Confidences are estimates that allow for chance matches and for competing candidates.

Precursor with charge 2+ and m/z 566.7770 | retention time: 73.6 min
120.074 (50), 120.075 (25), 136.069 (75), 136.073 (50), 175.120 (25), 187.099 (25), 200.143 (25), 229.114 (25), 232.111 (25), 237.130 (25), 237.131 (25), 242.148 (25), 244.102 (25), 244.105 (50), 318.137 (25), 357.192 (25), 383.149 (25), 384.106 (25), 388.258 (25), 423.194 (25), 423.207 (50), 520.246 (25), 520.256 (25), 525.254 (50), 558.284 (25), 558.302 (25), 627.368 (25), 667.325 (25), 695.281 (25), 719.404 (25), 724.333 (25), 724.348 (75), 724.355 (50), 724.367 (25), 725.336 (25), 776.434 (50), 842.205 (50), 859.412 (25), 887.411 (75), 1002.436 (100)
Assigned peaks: 520.256 -> b5+, 667.325 -> b6+ +F, 724.348 -> b7+ +G, 887.411 -> b8+ +Y, 859.412 -> a8+
Top candidate: HVADPFGYNL, probability 0.99
Elemental formula: C53H73N13O15; Calculated monoisotopic mass: 1131.5349 Da; Mass error: +4.0 ppm; Bonds covered: 4 of 9; Protein match: Chlorophyll a-b binding protein, chloroplastic (lhcb5, Q9FEK6); Protein positions: 267-276; Taxon: Chlamydomonas reinhardtii; Observed mass: 1131.539 Da; Residues whose order the peaks leave open: H1-P5, N9-L10

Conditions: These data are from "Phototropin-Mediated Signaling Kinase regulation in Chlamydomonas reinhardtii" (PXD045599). The origin of the sample is Chlamydomonas reinhardtii. The peptides come from proteins digested with trypsin. Recorded on TripleTOF 5600.